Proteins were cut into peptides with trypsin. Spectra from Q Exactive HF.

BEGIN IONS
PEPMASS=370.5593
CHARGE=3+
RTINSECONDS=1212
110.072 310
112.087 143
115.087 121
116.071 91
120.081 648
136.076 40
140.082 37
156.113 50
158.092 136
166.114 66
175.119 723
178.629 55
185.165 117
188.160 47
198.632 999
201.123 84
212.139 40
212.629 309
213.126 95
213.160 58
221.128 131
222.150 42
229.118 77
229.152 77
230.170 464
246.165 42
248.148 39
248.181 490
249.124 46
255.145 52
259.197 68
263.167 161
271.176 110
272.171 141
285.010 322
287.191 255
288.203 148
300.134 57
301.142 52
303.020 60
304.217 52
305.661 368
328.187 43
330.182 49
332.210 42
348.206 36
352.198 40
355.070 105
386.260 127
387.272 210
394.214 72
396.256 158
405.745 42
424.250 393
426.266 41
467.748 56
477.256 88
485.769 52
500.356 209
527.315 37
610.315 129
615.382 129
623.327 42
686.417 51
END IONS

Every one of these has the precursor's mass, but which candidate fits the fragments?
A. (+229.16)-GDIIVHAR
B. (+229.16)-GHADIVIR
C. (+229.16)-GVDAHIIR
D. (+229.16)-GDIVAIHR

It's B: (+229.16)-GHADIVIR. The counts of b and y ions that match are 2 for A, 12 for B, 4 for C and 2 for D.

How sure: near certain, 99%
Ions assigned:
| m/z | ion |
|---|---|
| 110.072 | imm H |
| 112.087 | imm R-NH3 |
| 158.092 | y1-NH3 |
| 175.119 | y1 |
| 212.629 | b2++ |
| 230.170 | whole tag |
| 248.148 | b3++ |
| 259.197 | a1 |
| 271.176 | y2-NH3 |
| 287.191 | b1 |
| 288.203 | y2 |
| 305.661 | b4++ |
| 328.187 | int. DIV |
| 387.272 | y3 |
| 396.256 | a2 |
| 424.250 | b2 |
| 500.356 | y4 |
| 610.315 | b4 |
| 615.382 | y5 |
| 686.417 | y6 |